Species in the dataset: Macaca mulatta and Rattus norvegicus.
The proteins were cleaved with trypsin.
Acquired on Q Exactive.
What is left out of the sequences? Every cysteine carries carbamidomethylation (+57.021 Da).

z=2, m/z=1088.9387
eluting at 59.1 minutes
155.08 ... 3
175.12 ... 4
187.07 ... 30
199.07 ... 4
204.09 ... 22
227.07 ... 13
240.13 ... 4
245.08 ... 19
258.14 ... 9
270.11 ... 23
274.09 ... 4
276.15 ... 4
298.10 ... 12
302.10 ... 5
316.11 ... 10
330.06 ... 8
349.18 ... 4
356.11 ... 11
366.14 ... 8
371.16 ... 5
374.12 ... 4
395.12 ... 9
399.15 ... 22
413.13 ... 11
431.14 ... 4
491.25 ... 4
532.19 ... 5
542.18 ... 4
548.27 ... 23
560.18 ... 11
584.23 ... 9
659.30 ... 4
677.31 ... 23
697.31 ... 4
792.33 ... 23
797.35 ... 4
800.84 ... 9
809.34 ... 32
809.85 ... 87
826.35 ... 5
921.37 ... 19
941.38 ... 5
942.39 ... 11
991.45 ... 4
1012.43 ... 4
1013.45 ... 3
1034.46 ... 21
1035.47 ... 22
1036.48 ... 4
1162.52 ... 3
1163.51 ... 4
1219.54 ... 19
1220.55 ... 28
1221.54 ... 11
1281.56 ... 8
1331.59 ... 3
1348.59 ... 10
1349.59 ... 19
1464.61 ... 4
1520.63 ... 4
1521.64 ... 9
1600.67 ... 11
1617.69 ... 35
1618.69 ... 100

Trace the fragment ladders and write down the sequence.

Precursor record: m/z 1088.9387 | charge 2+ | neutral mass 2175.863 Da.

y ions, from the C-terminus, starting at water plus a proton (19.018):
y2 276.15: +257.13 = a gap that may be A + W, or E + K, or R + T (this step gives no order)
y4 491.25: +215.10 = a gap that may be N + T, or Q + S (this step gives no order)
y5 548.27: +57.02 = G
y6 677.31: +129.04 = E
y7 792.33: +115.02 = D
y8 921.37: +129.04 = E
y9 1034.46: +113.09 = L/I
y10 1162.52: +128.06 = Q
y11 1219.54: +57.02 = G
y12 1348.59: +129.05 = E
y14 1520.63: +172.04 = a gap that may be D + G (this step gives no order)
y15 1617.69: +97.06 = P
Taking the last y ion from MH+ leaves 559.18 = a gap that this step does not resolve

Starting from a proton (1.007), the b series reads from the N-terminus:
b2 245.08: +244.07 = a gap that may be D + E, or M(+15.99) + P (this step gives no order)
b3 374.12: +129.04 = E
b4 431.14: +57.02 = G
b5 560.18: +129.04 = E

These steps get as far as [244.07 Da]EGEP[172.04 Da]EGQLEDEG[215.10 Da][257.13 Da], leaving the gaps open. I and L are not distinguished.

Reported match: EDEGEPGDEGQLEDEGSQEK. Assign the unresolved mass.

244.07 = ED (calculated 244.070)
172.04 = GD (calculated 172.048)
215.10 = SQ (calculated 215.091)
257.13 = EK (calculated 257.138)
Its calculated mass is 2175.856 Da, and the precursor gives 2175.863.

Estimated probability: 99%
Annotated peaks:
1617.69: y15
809.34: y15(2+)
1220.55: y11 iso1
548.27: y5
792.33: y7
270.11: int. PGD
677.31: y6
1035.47: y9 iso1
399.15: int. EPGD
1034.46: y9
1219.54: y11
245.08: b2
921.37: y8
227.07: b2-H2O
298.10: int. EGE-H2O
413.13: b4-H2O
356.11: b3-H2O
560.18: b5
1600.67: y15-NH3
1348.59: y12
316.11: int. EGE
800.84: y15-NH3(2+)
584.23: int. PGDEGQ
258.14: y2-H2O
302.10: int. DEG
532.19: a5
659.30: y6-H2O
1520.63: y14
542.18: b5-H2O
374.12: b3
491.25: y4
276.15: y2
431.14: b4
1162.52: y10